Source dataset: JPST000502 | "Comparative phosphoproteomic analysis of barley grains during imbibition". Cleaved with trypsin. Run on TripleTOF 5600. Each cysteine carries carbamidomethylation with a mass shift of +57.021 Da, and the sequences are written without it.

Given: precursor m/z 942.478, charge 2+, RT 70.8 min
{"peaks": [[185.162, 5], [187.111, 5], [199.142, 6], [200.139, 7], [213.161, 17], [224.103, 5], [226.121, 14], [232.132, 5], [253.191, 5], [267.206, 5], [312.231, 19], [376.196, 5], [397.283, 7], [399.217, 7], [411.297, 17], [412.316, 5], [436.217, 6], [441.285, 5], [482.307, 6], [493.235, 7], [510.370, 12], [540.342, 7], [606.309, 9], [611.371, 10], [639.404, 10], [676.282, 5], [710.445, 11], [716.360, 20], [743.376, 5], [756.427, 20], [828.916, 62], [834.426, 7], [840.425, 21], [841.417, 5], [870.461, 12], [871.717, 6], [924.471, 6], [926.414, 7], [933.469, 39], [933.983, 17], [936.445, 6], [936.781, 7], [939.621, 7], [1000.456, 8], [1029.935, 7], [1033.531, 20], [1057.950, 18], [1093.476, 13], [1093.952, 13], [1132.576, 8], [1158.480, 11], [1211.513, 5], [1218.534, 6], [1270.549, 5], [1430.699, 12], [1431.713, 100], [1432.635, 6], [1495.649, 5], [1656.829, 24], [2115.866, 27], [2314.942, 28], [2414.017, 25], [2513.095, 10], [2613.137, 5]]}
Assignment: QVPQPSDVYNPELERL, 90%
PTMs: none
Monoisotopic mass: 1882.9425 Da
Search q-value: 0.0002
Precursor neutral mass: 1882.941 Da
Residues whose order the peaks leave open: Q1-V2, P3-Q4, P5-V8, P11-L16
Matched peaks: 1431.713: y(12), 828.916: y(14)++, 933.469: precursor-H2O++, 1656.829: y(14), 716.360: y(12)++, 1033.531: y(8), 756.427: y(6), 870.461: y(7), 200.139: a(2), 436.217: b(4)-NH3